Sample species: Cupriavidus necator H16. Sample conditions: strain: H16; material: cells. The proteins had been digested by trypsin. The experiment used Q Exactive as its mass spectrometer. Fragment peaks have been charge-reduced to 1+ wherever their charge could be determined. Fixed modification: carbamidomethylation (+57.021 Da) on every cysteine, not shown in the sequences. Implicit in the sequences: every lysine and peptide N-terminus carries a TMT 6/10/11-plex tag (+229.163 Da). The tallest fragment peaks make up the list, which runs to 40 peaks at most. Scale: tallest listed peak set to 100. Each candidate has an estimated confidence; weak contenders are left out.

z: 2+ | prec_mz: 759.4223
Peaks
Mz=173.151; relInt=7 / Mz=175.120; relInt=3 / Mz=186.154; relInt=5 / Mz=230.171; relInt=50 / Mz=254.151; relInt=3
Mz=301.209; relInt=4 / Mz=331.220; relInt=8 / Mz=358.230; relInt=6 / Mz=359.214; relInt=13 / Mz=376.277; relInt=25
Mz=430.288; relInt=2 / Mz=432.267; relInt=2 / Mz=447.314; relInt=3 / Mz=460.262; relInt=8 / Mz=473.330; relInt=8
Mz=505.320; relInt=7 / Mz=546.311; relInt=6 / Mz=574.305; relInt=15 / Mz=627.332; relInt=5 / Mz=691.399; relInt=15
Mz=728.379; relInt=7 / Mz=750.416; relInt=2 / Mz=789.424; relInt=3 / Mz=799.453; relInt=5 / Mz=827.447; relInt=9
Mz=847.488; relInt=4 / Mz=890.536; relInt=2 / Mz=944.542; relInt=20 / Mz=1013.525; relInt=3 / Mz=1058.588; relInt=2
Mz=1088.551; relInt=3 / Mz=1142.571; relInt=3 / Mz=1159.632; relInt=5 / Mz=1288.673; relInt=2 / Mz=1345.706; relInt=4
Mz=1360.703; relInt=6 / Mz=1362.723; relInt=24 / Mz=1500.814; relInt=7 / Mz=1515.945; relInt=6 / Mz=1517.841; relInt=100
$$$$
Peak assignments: 1517.84 -> p, 230.17 -> intact tag, 376.28 -> y(1), 944.54 -> y(6), 574.31 -> b(3), 691.40 -> y(3), 359.21 -> b(1), 827.45 -> b(6), 460.26 -> b(2), 331.22 -> a(1), 728.38 -> b(5), 505.32 -> y(2), 546.31 -> a(3), 799.45 -> a(6), 1159.63 -> y(8), 847.49 -> y(5), 1142.57 -> b(8), 254.15 -> int(PGV), 1013.53 -> b(7), 750.42 -> p-H2O++, 1058.59 -> y(7), 432.27 -> a(2)
Candidates: {"ETNPGVWEK": 0.99}
Modified residues: only the fixed ones; Precursor error: +0.6 ppm; Explained intensity: 75%; Cleavages seen: 8 of 8; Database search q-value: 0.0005; Source protein: Hydrogenase (PHG065, Q7WXQ3); Residues: 143-151; Protein's organism: Cupriavidus necator; Precursor neutral mass: 1516.830 Da